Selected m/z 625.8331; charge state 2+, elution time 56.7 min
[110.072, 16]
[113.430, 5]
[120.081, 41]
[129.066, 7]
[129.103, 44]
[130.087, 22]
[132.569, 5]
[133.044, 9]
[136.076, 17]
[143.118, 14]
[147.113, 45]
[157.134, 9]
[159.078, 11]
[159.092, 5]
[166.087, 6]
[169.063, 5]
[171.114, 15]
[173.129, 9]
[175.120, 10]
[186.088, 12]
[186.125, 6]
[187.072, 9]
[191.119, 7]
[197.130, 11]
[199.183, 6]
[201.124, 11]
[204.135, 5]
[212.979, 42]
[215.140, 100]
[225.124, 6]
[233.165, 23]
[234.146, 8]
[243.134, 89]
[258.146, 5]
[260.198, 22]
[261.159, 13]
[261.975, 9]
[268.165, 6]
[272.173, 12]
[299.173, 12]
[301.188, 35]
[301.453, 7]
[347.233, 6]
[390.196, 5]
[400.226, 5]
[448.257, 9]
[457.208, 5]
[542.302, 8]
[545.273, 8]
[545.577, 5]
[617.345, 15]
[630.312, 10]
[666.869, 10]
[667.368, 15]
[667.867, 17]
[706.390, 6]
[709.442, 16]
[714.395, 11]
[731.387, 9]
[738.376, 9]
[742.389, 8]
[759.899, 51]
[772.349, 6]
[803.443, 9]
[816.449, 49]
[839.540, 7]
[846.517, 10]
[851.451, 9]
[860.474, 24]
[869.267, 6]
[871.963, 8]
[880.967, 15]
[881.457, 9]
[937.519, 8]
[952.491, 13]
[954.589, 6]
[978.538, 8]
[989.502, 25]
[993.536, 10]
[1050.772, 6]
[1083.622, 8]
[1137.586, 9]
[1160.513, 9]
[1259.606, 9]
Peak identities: 147.113 y1 +K, 234.146 y2 +S, 347.233 y3 +I, 738.376 y6 +DEF, 851.451 y7 +I, 952.491 y8 +T, 1137.586 y10 +GQ, 171.114 b2 +LG, 299.173 b3 +Q, 400.226 b4 +T, 129.103 y1-H2O, 130.087 y1-NH3, 143.118 a2, 120.081 immonium F
Rank 1: LGQTIDEFISK (confidence 99%)
Modified residues: none
Theoretical neutral mass: 1249.6554 Da
Error: -3.0 ppm
Bonds covered: 8 of 10
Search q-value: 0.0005
Protein's organism: Danio rerio
Measured neutral mass: 1249.652 Da
Probably co-isolated: SAVM(ox)ATLLFPGK (2+, m/z 625.85): 159.078 b2, 204.135 y2, 258.146 b3, 301.188 y3, 448.257 y4, 803.443 b8, 846.517 y8

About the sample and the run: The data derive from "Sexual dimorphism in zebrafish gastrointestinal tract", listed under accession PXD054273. Species: Danio rerio. The sample: material: gastrointestinal tract. Digestion enzyme: trypsin. The mass spectrometer used was Q Exactive HF, with HCD as the fragmentation method.